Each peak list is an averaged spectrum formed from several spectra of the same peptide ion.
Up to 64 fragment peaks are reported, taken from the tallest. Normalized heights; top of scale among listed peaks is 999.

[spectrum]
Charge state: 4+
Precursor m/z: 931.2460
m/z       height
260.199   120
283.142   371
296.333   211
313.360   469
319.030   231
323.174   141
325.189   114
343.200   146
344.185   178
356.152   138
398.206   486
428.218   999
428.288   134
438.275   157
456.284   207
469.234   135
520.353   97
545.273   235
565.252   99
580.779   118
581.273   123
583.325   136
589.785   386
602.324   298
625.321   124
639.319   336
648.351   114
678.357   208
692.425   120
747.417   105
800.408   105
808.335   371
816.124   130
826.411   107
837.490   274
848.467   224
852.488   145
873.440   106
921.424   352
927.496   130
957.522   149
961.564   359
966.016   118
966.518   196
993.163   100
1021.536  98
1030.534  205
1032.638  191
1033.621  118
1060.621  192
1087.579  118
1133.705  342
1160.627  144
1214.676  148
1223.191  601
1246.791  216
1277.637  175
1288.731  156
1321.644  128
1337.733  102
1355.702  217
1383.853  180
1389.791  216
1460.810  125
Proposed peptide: NAGHGQGADIKEVPEELVSYMLHLTATNLLFLLK [good]
Chemical formula: C168H269N43O50S
Calculated monoisotopic mass: 3720.9549 Da
Intensity explained: 35%
Bond coverage: 14 of 33
Peaks accounted for:
260.199  y(2)
356.152  int(PEE)
469.234  int(PEEL)
520.353  y(4)
565.252  b(6)
580.779  b(12)-H2O++
581.273  b(12)-NH3++
589.785  b(12)++
639.319  b(13)++
692.425  y(12)++
808.335  b(9)
873.440  b(17)++
921.424  b(10)
1030.534  b(29)+++
1032.638  y(9)
1133.705  y(10)
1160.627  y(31)+++
1214.676  y(21)-NH3++
1223.191  y(21)++
1246.791  y(11)
1277.637  b(13)
1383.853  y(12)

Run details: The sample originates from Escherichia coli. Fragmentation type: HCD.